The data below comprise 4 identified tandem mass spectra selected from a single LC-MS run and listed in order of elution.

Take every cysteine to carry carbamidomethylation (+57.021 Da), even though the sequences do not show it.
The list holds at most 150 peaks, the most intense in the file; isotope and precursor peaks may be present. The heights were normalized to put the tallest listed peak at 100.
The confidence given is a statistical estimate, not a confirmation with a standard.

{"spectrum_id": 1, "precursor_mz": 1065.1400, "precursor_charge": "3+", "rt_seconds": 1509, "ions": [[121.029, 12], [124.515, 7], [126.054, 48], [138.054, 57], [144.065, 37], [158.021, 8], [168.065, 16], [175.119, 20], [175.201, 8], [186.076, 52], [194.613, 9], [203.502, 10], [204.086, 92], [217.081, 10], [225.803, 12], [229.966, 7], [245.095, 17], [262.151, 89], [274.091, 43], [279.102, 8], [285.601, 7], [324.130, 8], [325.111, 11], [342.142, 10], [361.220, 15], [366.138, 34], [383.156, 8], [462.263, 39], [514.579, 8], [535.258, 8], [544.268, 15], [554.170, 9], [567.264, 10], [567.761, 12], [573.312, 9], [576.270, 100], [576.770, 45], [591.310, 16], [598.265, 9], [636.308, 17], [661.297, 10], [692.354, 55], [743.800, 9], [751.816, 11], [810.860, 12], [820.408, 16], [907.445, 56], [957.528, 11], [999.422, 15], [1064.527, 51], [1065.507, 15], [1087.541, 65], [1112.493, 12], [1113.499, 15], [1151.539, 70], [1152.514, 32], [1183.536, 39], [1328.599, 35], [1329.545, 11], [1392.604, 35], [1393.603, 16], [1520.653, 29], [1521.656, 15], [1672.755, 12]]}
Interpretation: DSPTFGEHQLASSSEVQNGSPMSQTETVSR
Match confidence: good
Neutral mass: 3192.398 Da
Marked peaks: 175.119 -> y1 | 262.151 -> y2 | 324.130 -> internal GEH | 361.220 -> y3 | 383.156 -> b4-H2O | 462.263 -> y4 | 591.310 -> y5 | 692.354 -> y6 | 820.408 -> y7 | 907.445 -> y8 | 999.422 -> b9 | 1112.493 -> b10 | 1113.499 -> b10 isotope | 1183.536 -> b11 | 1672.755 -> b16

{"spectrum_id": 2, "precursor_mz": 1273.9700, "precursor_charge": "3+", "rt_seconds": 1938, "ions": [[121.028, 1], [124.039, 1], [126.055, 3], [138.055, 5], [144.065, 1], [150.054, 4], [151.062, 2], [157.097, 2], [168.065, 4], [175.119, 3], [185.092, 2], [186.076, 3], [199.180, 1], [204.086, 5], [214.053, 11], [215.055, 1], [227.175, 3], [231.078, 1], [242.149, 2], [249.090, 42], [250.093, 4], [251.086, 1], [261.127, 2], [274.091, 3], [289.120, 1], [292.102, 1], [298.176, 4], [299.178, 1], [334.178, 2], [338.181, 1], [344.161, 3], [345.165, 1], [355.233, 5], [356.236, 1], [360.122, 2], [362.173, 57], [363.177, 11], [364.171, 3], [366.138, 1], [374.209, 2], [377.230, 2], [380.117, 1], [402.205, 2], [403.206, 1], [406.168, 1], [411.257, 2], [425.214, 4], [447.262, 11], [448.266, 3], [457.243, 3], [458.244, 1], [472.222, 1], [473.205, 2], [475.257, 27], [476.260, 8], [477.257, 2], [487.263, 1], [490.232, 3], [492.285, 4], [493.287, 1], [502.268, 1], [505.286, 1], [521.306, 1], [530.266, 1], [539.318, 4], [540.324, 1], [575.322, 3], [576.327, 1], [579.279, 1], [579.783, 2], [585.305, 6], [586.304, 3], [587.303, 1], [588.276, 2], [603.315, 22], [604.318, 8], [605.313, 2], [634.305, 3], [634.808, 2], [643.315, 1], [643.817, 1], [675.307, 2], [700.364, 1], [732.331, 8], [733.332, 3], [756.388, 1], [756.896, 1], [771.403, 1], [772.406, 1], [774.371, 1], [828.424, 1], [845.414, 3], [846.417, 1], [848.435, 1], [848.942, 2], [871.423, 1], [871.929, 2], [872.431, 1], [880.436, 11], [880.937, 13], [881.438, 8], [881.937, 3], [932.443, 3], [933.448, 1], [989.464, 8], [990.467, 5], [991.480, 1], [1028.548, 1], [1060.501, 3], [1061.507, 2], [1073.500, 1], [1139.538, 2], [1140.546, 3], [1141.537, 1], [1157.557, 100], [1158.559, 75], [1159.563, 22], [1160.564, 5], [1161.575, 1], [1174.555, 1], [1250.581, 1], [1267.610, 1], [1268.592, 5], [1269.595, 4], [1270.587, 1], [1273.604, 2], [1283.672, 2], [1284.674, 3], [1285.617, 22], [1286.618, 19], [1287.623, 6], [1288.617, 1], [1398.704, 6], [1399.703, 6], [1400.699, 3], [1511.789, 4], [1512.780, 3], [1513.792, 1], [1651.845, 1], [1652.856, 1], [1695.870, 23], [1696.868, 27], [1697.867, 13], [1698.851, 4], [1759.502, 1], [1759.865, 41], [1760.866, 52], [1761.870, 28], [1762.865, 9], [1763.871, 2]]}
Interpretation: GGLNLTSTFLRKNQCETRTMLLQPAGSLGSYSYR
Match confidence: good
Neutral mass: 3818.888 Da
Marked peaks: 175.119 -> y1 | 338.181 -> y2 | 355.233 -> internal LLQ | 356.236 -> internal LLQ isotope | 425.214 -> y3 | 579.279 -> y11++ | 579.783 -> y11++ isotope | 588.276 -> y4 | 634.305 -> y12-H2O++ | 634.808 -> y12-H2O++ isotope | 643.315 -> y12++ | 643.817 -> y12++ isotope | 675.307 -> y5 | 732.331 -> y6 | 733.332 -> y6 isotope | 756.388 -> y14++ | 756.896 -> y14++ isotope | 845.414 -> y7 | 846.417 -> y7 isotope | 932.443 -> y8 | 933.448 -> y8 isotope | 989.464 -> y9 | 990.467 -> y9 isotope | 1060.501 -> y10 | 1061.507 -> y10 isotope | 1139.538 -> y11-H2O | 1140.546 -> y11-NH3 | 1157.557 -> y11 | 1158.559 -> y11 isotope | 1159.563 -> y11 2nd isotope | 1160.564 -> y11 3rd isotope | 1267.610 -> y12-H2O | 1268.592 -> y12-NH3 | 1269.595 -> y12-NH3 isotope | 1285.617 -> y12 | 1286.618 -> y12 isotope | 1287.623 -> y12 2nd isotope | 1288.617 -> y12 3rd isotope | 1398.704 -> y13 | 1399.703 -> y24-H2O++ | 1511.789 -> y14 | 1512.780 -> y14 isotope | 1513.792 -> y14 2nd isotope

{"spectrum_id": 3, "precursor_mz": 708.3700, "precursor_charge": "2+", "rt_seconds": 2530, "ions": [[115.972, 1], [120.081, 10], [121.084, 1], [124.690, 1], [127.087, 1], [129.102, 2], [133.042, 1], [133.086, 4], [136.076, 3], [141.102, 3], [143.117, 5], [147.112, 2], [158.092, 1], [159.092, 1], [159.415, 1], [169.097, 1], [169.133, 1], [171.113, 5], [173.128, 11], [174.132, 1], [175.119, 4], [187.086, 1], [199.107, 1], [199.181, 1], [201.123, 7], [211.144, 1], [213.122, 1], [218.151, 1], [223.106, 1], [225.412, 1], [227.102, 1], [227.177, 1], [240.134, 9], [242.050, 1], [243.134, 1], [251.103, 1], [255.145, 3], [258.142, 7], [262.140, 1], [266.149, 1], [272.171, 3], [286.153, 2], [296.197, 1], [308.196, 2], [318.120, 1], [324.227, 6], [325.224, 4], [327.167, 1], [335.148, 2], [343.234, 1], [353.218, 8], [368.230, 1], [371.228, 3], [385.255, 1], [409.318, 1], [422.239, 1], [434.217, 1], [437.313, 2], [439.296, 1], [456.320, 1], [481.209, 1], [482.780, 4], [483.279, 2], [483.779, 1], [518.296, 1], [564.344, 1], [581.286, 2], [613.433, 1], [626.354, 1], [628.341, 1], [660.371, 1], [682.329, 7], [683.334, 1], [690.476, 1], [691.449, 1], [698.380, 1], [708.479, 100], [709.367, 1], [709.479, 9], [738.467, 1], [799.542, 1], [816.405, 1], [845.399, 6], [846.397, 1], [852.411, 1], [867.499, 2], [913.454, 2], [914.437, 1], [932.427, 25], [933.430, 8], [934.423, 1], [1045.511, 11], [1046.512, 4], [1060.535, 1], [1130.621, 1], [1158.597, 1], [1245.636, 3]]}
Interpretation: GLSLISYTFVCR
Match confidence: firm
Neutral mass: 1414.725 Da
Marked peaks: 120.081 -> imm(F) | 121.084 -> imm(F) isotope | 133.042 -> imm(C(cam)) | 136.076 -> imm(Y) | 143.117 -> a2 | 158.092 -> y1-NH3 | 171.113 -> b2 | 173.128 -> internal LS-CO | 174.132 -> internal LS-CO isotope | 175.119 -> y1 | 199.181 -> internal LI-CO | 201.123 -> internal LS | 223.106 -> internal SY-CO | 227.177 -> internal LI | 240.134 -> b3-H2O | 251.103 -> internal SY | 258.142 -> b3 | 318.120 -> y2-NH3 | 335.148 -> y2 | 343.234 -> a4 | 353.218 -> b4-H2O | 371.228 -> b4 | 434.217 -> y3 | 581.286 -> y4 | 682.329 -> y5 | 683.334 -> y5 isotope | 845.399 -> y6 | 846.397 -> y6 isotope | 932.427 -> y7 | 933.430 -> y7 isotope | 1045.511 -> y8 | 1046.512 -> y8 isotope | 1158.597 -> y9 | 1245.636 -> y10

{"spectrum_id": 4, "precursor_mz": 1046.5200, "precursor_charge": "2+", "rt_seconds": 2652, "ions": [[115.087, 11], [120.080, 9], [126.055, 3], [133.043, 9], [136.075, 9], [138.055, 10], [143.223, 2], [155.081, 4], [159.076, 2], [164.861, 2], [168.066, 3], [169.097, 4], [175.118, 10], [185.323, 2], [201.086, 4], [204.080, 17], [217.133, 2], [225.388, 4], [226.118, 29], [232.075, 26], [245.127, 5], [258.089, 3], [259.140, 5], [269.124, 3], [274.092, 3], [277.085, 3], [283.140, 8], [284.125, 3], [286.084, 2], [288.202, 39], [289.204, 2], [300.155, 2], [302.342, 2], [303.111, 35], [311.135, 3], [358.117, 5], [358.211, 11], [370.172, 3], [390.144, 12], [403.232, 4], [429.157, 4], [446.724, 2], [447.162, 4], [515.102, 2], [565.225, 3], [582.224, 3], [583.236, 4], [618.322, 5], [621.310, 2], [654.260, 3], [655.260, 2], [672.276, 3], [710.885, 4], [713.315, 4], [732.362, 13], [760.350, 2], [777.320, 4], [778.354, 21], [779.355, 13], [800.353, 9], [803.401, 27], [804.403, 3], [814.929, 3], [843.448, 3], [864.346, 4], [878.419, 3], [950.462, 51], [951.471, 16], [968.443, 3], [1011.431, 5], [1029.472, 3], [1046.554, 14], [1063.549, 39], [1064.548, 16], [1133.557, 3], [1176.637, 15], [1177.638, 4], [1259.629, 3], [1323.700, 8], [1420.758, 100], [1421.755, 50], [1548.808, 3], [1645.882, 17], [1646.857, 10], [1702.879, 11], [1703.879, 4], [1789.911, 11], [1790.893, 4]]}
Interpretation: CAASGPQPFLLFANSQDIR
Match confidence: firm
Neutral mass: 2091.025 Da
Marked peaks: 120.080 -> imm(F) | 133.043 -> a1 | 155.081 -> internal GP | 159.076 -> internal AS | 175.118 -> y1 | 204.080 -> a2 | 217.133 -> internal PF-CO | 226.118 -> internal PQ | 232.075 -> b2 | 245.127 -> internal PF | 283.140 -> internal GPQ | 288.202 -> y2 | 289.204 -> y2 isotope | 303.111 -> b3 | 358.211 -> internal PFL | 370.172 -> internal SGPQ | 390.144 -> b4 | 403.232 -> y3 | 429.157 -> b5-H2O | 447.162 -> b5 | 618.322 -> y5 | 654.260 -> b7-H2O | 655.260 -> b7-H2O isotope | 672.276 -> b7 | 710.885 -> y12++ | 732.362 -> y6 | 803.401 -> y7 | 804.403 -> y7 isotope | 814.929 -> y14-NH3++ | 950.462 -> y8 | 951.471 -> y8 isotope | 1029.472 -> b10 | 1063.549 -> y9 | 1064.548 -> y9 isotope | 1176.637 -> y10 | 1177.638 -> y10 isotope | 1323.700 -> y11 | 1420.758 -> y12 | 1421.755 -> y12 isotope | 1548.808 -> y13 | 1645.882 -> y14 | 1702.879 -> y15 | 1703.879 -> y15 isotope | 1789.911 -> y16

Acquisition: Source species: Homo sapiens. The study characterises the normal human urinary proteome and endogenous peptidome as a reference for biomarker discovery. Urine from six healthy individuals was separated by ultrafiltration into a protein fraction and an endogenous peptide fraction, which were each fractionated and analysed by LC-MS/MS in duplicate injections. Recorded for this sample: material: urine; clinical group: healthy; extract: protein fraction (ultrafiltration retentate, digested); fraction: fraction 3-5; method: LC-MS/MS, Q Exactive. Fragmentation by HCD.